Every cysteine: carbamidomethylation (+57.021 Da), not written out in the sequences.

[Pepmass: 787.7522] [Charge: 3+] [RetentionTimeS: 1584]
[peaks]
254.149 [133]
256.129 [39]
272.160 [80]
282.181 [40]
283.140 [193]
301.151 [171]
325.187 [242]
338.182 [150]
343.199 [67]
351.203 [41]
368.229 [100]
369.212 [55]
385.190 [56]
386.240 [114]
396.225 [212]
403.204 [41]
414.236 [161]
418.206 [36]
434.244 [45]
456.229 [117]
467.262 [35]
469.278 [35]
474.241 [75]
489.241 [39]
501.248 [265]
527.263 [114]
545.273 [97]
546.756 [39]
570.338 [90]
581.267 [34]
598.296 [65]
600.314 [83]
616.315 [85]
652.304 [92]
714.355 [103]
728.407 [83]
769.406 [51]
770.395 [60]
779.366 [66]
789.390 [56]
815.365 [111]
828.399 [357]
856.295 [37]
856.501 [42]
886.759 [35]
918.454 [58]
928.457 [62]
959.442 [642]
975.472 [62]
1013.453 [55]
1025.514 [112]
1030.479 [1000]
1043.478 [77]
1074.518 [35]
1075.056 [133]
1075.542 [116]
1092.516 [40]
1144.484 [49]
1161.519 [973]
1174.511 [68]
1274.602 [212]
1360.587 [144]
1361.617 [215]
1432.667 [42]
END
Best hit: IVVTIDSPHLDTQDVSAPAAVGR (confidence 90%)
Modifications: none
Theoretical neutral mass: 2360.2336 Da
Precursor mass error: +0.5 ppm
Share of listed intensity explained: 9%
Bond coverage: 6 of 22
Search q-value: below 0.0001
From protein: Polyketide synthase (MXAN_3932, Q1D5G1)
Location: 2708-2730
Taxon: Myxococcus xanthus
Ion assignments: {"570.34": "y6", "414.24": "y9^2+", "918.45": "y18^2+", "1025.51": "y20^2+", "1075.06": "y21^2+", "728.41": "b7", "527.26": "y11-NH3^2+"}
Likely interfering peptide: AAASLMAMNNVYYR, 2+, precursor 787.87. Ions: b4 301.15, y2 338.18, y3 501.25, b6 545.27, y4 600.31, b7 616.32, y5 714.36, y6 828.40, y7 959.44, y8 1030.48, y9 1161.52, y10 1274.60, y12 1432.67

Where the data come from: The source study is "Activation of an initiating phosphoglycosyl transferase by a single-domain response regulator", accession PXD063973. Origin (species): Myxococcus xanthus DK 1622. Recorded for this sample: strain: DK1622 background; material: cells. Proteins were proteolysed with trypsin. MS instrument: Orbitrap Exploris 480 | fragmentation: HCD.